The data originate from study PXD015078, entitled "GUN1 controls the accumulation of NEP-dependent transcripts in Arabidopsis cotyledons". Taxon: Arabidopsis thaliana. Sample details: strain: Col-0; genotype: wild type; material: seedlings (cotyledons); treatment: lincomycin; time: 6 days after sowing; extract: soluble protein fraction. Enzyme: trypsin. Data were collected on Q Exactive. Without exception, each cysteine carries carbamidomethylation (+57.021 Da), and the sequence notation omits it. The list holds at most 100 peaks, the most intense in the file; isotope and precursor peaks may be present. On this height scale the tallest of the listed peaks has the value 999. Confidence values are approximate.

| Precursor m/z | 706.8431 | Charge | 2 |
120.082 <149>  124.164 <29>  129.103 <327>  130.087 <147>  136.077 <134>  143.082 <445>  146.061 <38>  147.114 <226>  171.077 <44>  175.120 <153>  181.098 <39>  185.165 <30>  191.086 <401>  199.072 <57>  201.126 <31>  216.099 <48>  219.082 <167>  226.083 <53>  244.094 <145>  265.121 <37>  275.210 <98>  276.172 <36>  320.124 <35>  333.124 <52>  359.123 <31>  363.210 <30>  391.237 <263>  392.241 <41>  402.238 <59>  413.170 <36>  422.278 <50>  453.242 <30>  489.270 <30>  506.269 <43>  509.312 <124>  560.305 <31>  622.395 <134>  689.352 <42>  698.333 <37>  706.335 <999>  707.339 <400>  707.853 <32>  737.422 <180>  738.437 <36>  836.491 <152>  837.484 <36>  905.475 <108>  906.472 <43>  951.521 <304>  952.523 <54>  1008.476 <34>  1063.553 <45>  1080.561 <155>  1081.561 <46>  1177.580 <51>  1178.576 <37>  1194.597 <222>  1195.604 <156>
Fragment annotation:
a2	191.09
y1-H2O	129.10
y8	951.52
y1	147.11
y10	1194.60
y6	737.42
b2	219.08
y10 isotope	1195.60
y9	1080.56
y7	836.49
imm F	120.08
y1-NH3	130.09
internal NE	244.09
y5	622.40
y4	509.31
y2	275.21
y8 isotope	952.52
internal NE-H2O	226.08
b3	333.12
y10-NH3	1177.58
y3	422.28
internal NE-CO	216.10
y9 isotope	1081.56
y10-NH3 isotope	1178.58
p-NH3++	698.33
internal FK	276.17
internal NED	359.12
internal LS	201.13
Assignment: SMNEDVDLSFKK (0.99)
Error: +4.5 ppm
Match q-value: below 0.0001
Observed mass: 1411.672 Da
Residues the ladder does not order: S1-M2